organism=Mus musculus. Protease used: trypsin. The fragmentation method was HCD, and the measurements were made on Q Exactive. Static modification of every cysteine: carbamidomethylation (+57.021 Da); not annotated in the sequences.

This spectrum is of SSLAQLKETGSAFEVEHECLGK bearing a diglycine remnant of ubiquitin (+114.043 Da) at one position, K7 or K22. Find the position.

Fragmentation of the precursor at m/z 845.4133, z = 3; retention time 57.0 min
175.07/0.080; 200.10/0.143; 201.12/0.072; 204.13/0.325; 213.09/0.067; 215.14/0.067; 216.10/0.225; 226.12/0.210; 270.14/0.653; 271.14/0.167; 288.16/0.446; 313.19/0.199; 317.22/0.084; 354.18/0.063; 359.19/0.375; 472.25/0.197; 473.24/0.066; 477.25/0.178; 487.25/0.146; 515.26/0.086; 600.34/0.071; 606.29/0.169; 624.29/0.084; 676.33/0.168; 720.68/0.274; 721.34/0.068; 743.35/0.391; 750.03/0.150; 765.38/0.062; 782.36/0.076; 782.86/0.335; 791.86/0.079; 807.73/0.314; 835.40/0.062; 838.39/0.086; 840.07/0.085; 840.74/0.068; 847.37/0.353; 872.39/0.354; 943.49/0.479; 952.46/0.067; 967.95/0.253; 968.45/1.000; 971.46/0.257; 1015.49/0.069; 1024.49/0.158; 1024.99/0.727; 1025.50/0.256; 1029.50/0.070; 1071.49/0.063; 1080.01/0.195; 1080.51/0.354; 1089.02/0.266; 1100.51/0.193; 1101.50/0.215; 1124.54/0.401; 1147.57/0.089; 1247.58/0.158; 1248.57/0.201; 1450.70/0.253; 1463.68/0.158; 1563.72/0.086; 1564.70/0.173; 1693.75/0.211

SSLAQLK[+114.0429]ETGSAFEVEHECLGK, with K7 as the site. ion(s): y2 at 204.13, y6 at 743.35 and y7 at 872.39 | fits: K7 | does not fit: K22.

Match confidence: 99%
Identified fragments: b2 175.07, y2 204.13, GSA internal 216.10, b3-H2O 270.14, b3 288.16, LAQ internal 313.19, y3 317.22, b4 359.19, y4 477.25, b5 487.25, b6 600.34, y5 606.29, y10(2+) 624.29, y6 743.35, y14(2+) 782.36, y7 872.39, y16(2+) 967.95, y8 971.46, y17-H2O(2+) 1015.49, y17(2+) 1024.49, b18(2+) 1029.50, y18-NH3(2+) 1080.01, y18-NH3(2+) isotope 1080.51, y9 1100.51, y9 isotope 1101.50, y10 1247.58, y14 1563.72